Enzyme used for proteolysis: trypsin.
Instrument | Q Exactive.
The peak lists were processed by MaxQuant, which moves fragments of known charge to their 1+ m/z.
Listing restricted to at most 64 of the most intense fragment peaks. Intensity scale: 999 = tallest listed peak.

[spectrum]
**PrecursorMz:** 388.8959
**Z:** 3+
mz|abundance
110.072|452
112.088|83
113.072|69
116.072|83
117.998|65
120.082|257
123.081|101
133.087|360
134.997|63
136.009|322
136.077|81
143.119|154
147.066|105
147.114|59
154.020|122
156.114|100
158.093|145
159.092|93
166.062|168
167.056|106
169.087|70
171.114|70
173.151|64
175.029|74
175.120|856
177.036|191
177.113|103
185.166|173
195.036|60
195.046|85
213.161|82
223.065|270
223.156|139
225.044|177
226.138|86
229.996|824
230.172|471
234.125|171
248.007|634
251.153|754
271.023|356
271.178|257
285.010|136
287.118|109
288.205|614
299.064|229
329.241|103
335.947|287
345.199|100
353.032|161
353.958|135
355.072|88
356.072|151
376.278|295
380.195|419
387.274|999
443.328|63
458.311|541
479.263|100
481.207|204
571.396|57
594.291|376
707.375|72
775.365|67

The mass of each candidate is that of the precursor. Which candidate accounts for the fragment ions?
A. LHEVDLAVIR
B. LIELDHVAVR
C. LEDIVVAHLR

A, sequence LHEVDLAVIR. Match counts for b and y ions: 10 for A, 1 for B and 2 for C.

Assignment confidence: firm
Peaks accounted for:
- imm. H, 110.072
- imm. R-NH3, 112.088
- internal AV-CO, 143.119
- y1-NH3, 158.093
- internal AV, 171.114
- y1, 175.120
- internal VI-CO, 185.166
- internal VI, 213.161
- a2, 223.156
- b2, 251.153
- y2-NH3, 271.178
- y2, 288.205
- b3, 380.195
- y3, 387.274
- y4, 458.311
- b4, 479.263
- internal HEVD, 481.207
- y5, 571.396
- b5, 594.291
- b6, 707.375